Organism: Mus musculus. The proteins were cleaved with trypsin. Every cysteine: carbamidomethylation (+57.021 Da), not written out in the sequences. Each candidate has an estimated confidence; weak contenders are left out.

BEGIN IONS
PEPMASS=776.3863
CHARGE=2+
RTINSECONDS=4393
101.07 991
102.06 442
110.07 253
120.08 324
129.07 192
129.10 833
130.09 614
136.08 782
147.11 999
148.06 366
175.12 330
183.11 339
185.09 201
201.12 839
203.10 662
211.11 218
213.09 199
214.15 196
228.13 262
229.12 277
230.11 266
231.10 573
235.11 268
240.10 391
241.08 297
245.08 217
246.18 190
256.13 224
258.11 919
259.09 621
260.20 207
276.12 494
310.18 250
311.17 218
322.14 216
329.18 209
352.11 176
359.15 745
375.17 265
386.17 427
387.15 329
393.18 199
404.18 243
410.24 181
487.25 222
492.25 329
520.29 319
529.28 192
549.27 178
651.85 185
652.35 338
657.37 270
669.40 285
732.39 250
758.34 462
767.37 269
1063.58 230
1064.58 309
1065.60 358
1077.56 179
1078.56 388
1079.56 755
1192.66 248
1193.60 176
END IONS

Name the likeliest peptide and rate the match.
YASAVGIGTTQVQQE
Confidence: very high

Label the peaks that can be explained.
imm(Q) = 101.07, y2-H2O = 258.11, imm(Y) = 136.08, y2-NH3 = 259.09, y2 = 276.12, imm(E) = 102.06, y3-H2O = 386.17, y1 = 148.06, y3-NH3 = 387.15, b5 = 492.25, b2 = 235.11, internal-ASA = 230.11, b4-H2O = 375.17, internal-AVG = 228.13, y3 = 404.18, internal-TQV-H2O = 311.17, b3 = 322.14, internal-TQV = 329.18, b4 = 393.18, b6 = 549.27